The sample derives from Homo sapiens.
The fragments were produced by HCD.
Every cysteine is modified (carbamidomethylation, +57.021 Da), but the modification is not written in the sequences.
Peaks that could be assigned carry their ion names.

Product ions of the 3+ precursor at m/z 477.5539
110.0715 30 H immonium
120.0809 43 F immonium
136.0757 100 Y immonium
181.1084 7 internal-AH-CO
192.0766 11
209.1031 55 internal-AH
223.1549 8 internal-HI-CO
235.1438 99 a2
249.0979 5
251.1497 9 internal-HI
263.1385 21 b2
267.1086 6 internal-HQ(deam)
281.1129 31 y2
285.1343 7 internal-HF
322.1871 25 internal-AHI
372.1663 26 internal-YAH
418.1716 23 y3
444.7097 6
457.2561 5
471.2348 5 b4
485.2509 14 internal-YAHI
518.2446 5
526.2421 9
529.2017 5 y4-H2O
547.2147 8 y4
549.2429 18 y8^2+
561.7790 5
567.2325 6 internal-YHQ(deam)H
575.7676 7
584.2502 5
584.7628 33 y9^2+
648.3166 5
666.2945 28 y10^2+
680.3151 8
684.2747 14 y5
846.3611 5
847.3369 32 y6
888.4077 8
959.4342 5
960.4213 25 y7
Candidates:
- VYAHIYHQ(deam)HFD, high, 99%
Modifications: deamidation on Q8 | Mass error: -1.1 ppm | Precursor neutral mass: 1429.640 Da